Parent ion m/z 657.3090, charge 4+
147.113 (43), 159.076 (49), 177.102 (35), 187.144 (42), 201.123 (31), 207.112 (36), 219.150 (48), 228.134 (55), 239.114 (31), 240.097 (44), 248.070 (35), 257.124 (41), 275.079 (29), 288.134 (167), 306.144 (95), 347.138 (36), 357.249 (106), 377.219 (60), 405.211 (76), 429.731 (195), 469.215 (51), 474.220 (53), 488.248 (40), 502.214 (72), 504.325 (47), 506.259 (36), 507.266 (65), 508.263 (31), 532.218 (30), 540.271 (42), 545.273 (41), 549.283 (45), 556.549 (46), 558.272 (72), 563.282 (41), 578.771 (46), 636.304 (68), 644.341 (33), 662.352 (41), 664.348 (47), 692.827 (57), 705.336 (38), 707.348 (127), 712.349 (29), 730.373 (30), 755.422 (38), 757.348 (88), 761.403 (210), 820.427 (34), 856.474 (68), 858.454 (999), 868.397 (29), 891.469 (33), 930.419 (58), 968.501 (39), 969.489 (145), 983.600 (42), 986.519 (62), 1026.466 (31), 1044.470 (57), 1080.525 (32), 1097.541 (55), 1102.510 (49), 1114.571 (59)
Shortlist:
1) ASFVTGVNC[Carbamidomethyl]ETSC[Carbamidomethyl]VQQPPC[Carbamidomethyl]FPLK (prob. 99%)
Mods: carbamidomethylation on C9, carbamidomethylation on C13 and carbamidomethylation on C19 | Precursor mass error: +1.6 ppm | Cleavages seen: 13 of 22 | Protein match: Myeloperoxidase (MPO, P05164) | Protein positions: 273-295 | Species: Homo sapiens | Precursor neutral mass: 2625.207 Da | Order taken from the database: A1-S2, N8-V14, C19-F20, P21-L22
Marked peaks:
147.113 43 y1+
159.076 49 b2+
177.102 35 unknown
187.144 42 unknown
201.123 31 int. VT
207.112 36 unknown
219.150 48 unknown
228.134 55 int. VQ
239.114 31 unknown
240.097 44 unknown
248.070 35 int. SC[Carbamidomethyl]
257.124 41 int. QQ
275.079 29 int. NC[Carbamidomethyl]
288.134 167 b3-H2O+
306.144 95 b3+
347.138 36 int. SC[Carbamidomethyl]V
357.249 106 y3+
377.219 60 a4+
405.211 76 b4+
429.731 195 y7++
469.215 51 unknown
474.220 53 unknown
488.248 40 b5-H2O+
502.214 72 int. PPC[Carbamidomethyl]F
504.325 47 unknown
506.259 36 b5+
507.266 65 unknown
508.263 31 unknown
532.218 30 unknown
540.271 42 unknown
545.273 41 b6-H2O+
549.283 45 unknown
556.549 46 unknown
558.272 72 unknown
563.282 41 b6+
578.771 46 unknown
636.304 68 unknown
644.341 33 b7-H2O+
662.352 41 b7+
664.348 47 y5+
692.827 57 unknown
705.336 38 unknown
707.348 127 unknown
712.349 29 int. PPC[Carbamidomethyl]FPL
730.373 30 unknown
755.422 38 unknown
757.348 88 unknown
761.403 210 y6+
820.427 34 unknown
856.474 68 unknown
858.454 999 y7+
868.397 29 unknown
891.469 33 unknown
930.419 58 unknown
968.501 39 unknown
969.489 145 y8-NH3+
983.600 42 unknown
986.519 62 y8+
1026.466 31 unknown
1044.470 57 unknown
1080.525 32 unknown
1097.541 55 y9-NH3+
1102.510 49 y19-H2O++
1114.571 59 y9+

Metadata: Source species: Homo sapiens. Proteins were subjected to digestion with trypsin. For these spectra the fragmentation method was HCD.